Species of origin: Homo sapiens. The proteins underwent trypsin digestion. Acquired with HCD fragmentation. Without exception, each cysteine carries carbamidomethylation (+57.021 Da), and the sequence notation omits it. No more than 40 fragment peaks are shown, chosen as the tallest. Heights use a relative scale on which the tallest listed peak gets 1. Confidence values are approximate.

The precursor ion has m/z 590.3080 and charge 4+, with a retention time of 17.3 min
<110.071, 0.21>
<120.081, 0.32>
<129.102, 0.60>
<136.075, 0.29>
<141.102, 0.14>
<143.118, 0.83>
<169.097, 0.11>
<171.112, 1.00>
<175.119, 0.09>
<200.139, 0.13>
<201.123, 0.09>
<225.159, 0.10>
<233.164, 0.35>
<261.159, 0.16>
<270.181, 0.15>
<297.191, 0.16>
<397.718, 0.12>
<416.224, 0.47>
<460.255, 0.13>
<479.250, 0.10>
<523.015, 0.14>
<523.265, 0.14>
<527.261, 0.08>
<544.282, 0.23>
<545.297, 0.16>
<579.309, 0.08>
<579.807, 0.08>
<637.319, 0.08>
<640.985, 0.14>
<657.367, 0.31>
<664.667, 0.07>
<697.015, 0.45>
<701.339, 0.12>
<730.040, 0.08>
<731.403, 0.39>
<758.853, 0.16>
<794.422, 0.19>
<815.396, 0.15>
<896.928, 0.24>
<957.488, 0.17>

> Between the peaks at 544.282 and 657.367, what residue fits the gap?
Between the peaks lies a gap of 113.085, matching leucine or isoleucine (L/I), for which the residue mass is 113.084.

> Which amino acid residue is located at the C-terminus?
The residue is arginine (R).

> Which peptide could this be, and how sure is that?
AVVPAKYLDEDTVYHLQPSGR (prob. 0.99)

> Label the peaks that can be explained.
110.071 = immonium H, 136.075 = immonium Y, 141.102 = internal-PA-CO, 143.118 = a_2, 169.097 = internal-PA, 171.112 = b_2, 175.119 = y_1, 200.139 = internal-AK, 201.123 = internal-TV, 270.181 = b_3, 297.191 = internal-PAK, 397.718 = y_7 2+, 416.224 = y_4, 460.255 = internal-PAKY, 479.250 = y_8 2+, 523.015 = y_18 4+, 523.265 = y_18 4+ isotope, 527.261 = y_5-NH3, 544.282 = y_5, 579.309 = y_10 2+, 579.807 = y_10 2+ isotope, 640.985 = y_16 3+, 657.367 = y_6, 664.667 = y_17 3+, 697.015 = y_18 3+, 701.339 = y_12 2+, 730.040 = y_19 3+, 758.853 = y_13 2+, 794.422 = y_7, 815.396 = y_14 2+, 896.928 = y_15 2+, 957.488 = y_8